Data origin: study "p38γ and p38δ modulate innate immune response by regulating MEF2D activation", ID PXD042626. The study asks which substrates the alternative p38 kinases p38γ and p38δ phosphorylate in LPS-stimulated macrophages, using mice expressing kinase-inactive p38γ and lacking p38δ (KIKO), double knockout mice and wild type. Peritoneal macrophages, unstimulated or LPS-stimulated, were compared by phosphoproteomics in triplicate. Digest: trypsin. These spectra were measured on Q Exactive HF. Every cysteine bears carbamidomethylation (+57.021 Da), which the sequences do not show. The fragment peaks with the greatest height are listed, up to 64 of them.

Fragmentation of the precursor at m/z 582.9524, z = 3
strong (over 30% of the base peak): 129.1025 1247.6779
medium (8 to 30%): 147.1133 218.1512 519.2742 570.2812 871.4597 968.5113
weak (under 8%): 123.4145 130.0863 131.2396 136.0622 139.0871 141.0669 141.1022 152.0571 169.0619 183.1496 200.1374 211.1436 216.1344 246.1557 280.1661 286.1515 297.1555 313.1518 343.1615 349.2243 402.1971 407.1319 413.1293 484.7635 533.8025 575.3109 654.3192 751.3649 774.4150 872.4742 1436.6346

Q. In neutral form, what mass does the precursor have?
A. By the relation M = (m/z − 1.00728) × 3, M is 1745.835 Da.

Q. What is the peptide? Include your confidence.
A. SKDAPIS(+79.97)PPAQKNDAK
Chance of being right: 99%

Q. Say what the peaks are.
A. [(129.1025, "y1-H2O"), (130.0863, "y1-NH3"), (147.1133, "y1"), (183.1496, "int(PI-CO)"), (200.1374, "y2-H2O"), (211.1436, "int(PI)"), (216.1344, "b2"), (218.1512, "y2"), (297.1555, "int(PAQ)"), (313.1518, "b3-H2O"), (402.1971, "b4"), (484.7635, "y9(2+)"), (519.2742, "y10-H3PO4(2+)"), (575.3109, "y5"), (654.3192, "int(PAQKND)"), (774.4150, "y7"), (871.4597, "y8"), (968.5113, "y9"), (1247.6779, "y12-H3PO4")]

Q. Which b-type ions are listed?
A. b2 and b4.